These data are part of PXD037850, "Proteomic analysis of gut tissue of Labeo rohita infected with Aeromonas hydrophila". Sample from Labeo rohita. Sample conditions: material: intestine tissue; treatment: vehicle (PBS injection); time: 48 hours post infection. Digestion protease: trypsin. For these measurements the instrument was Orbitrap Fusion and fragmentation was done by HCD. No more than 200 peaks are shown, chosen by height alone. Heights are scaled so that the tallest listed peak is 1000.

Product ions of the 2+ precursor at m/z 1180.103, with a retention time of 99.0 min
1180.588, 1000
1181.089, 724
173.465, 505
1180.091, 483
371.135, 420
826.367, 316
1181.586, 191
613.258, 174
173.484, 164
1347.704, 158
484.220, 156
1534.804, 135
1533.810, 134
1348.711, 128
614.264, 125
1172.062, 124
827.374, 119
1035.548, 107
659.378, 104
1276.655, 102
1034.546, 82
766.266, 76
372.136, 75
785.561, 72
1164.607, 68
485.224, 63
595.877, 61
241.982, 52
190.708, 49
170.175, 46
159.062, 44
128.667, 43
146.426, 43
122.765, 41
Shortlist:
#1 (-17.03)-QMQLENVSVALEFLDRENIK [very likely]
Mods: cyclisation to pyroglutamate on the N-terminus; Share of listed intensity explained: 76%; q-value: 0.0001; Species: Labeo rohita; Neutral mass: 2358.191 Da
Labelled peaks: 371.135 = b3; 372.136 = b3 isotope; 484.220 = b4; 485.224 = b4 isotope; 613.258 = b5; 614.264 = b5 isotope; 659.378 = y5; 826.367 = b7; 827.374 = b7 isotope; 1034.546 = y8; 1180.091 = precursor++; 1180.588 = precursor++ isotope; 1181.089 = precursor++ 2nd isotope; 1181.586 = precursor++ 3rd isotope; 1276.655 = y10; 1347.704 = y11; 1348.711 = y11 isotope; 1533.810 = y13; 1534.804 = y13 isotope